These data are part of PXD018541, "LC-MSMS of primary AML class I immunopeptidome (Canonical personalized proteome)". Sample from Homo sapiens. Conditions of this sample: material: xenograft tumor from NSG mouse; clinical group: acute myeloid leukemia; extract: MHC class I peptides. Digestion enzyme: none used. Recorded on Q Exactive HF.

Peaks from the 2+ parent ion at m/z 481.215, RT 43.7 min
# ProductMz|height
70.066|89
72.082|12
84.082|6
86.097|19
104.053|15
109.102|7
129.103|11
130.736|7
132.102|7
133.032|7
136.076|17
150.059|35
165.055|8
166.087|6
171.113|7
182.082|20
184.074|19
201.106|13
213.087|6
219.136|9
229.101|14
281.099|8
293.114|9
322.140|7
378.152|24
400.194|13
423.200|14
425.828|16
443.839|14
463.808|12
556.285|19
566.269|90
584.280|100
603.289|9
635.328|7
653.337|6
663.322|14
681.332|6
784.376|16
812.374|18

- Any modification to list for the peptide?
  No modifications to list.

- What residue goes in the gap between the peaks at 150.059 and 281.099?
  The gap is 131.040, which matches methionine (M), residue mass 131.040.

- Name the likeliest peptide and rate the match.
  RDGAPSPMM 99%

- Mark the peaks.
  b6 584.28, b6-18 566.27, Imm-P 70.07, y1 150.06, y3 378.15, a6 556.29, b8 812.37, a8 784.38, Imm-M 104.05, internal-PM 229.10, b7-18 663.32, b4 400.19, internal-PM-28 201.11, y2 281.10, a7 653.34, b7 681.33

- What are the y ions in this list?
  y1, y2 and y3.

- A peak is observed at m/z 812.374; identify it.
  m/z: 812.374 | Ion: b8 | Description: the first 8 residues (RDGAPSPM), charge 1+

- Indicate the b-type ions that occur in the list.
  b4, b6, b7 and b8.

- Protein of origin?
  DNA-directed RNA polymerase II subunit RPB2 (POLR2B, P30876), residues 101 to 109.